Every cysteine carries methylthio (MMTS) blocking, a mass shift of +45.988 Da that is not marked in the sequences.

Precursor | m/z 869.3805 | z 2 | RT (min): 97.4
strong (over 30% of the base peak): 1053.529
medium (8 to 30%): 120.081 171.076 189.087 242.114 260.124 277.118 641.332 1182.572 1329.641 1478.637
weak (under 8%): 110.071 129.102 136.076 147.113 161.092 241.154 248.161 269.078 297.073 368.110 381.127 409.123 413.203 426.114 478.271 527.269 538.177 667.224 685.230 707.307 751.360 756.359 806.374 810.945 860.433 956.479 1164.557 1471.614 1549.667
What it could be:
1) TSACFEPSLDYMVTK (0.99)
Modified residues: only the fixed ones | Molecular formula: C75H116N16O25S3 | Calculated mass: 1736.7460 Da | Precursor neutral mass: 1736.746 Da
Interpreted peaks:
1053.529 y9
242.114 b3-18
1182.572 y10
1329.641 y11
171.076 b2-18
260.124 b3
120.081 F immonium
1478.637 y12
641.332 y5
189.087 b2
277.118 int(FE)
707.307 int(PSLDYM)
527.269 y9^2+
756.359 y6
409.123 b4
413.203 int(PSLD)
381.127 a4
248.161 y2
1164.557 y10-18
269.078 int(CF-28)
667.224 b6-18
538.177 b5-18
297.073 int(CF)
147.113 y1
478.271 y4
956.479 y8
136.076 Y immonium
426.114 int(CFE)
161.092 a2
129.102 y1-18
1549.667 y13
368.110 int(ACF)
685.230 b6

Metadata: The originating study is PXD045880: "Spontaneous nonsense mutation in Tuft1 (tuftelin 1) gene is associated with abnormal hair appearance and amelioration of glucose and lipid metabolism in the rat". The sample was sourced from Rattus norvegicus. Proteolysis: trypsin. Instrument: Orbitrap Exploris 480; fragmentation: HCD.